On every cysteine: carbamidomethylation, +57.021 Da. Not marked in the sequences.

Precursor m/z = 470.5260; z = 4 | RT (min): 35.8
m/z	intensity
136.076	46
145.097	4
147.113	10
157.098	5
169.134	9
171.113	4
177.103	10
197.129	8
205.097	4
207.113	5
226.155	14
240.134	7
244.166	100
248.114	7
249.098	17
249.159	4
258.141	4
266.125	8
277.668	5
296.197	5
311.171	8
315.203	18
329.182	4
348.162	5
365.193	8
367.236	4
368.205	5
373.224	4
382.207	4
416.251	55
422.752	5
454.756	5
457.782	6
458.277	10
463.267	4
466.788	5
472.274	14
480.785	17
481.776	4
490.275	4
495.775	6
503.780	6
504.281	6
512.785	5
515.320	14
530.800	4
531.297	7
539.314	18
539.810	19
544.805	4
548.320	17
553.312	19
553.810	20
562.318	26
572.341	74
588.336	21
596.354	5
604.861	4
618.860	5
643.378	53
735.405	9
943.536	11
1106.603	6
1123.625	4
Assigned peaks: 147.11 is y1; 244.17 is y2; 315.20 is y3; 416.25 is y4; 515.32 is y5; 572.34 is y6; 643.38 is y7; 266.13 is b2; 365.19 is b3; 480.79 is b9^2+; 1123.63 is b10; 562.32 is b10^2+; 618.86 is b11^2+; 226.16 is y2-H2O; 249.16 is y5-H2O^2+; 277.67 is y6-H2O^2+; 248.11 is b2-H2O; 249.10 is b2-NH3; 943.54 is b9-NH3; 472.27 is b9-NH3^2+; 1106.60 is b10-NH3; 553.31 is b10-H2O^2+; 553.81 is b10-NH3^2+; 157.10 is int GV; 169.13 is int PV-CO; 171.11 is int VA; 197.13 is int PV; 240.13 is int GVT-H2O; 258.14 is int GVT; 296.20 is int PVV; 329.18 is int AGVT; 367.24 is int PVVA; 136.08 is imm(Y)
Putative IDs:
* QHVTKPVVAYIAGVTAPK: almost certain, 99%
Mods: none
Precursor mass error: +1.2 ppm
Matched intensity: 73%
Bond coverage: 11 of 17
From protein: Succinate--CoA ligase [ADP-forming] subunit alpha (sucD, A0A6L9JF05)
Location: 224-241

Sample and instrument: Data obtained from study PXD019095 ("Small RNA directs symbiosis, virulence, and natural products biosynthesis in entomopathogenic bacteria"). The analysed material came from Photorhabdus laumondii. Cell pellets lysed in deoxycholate buffer, reduced with TCEP, alkylated with chloroacetamide, trypsin digested, desalted on C18 spin columns; nanoLC C18 30 min gradient on Q Exactive Plus, label-free quantification. The protease here was trypsin.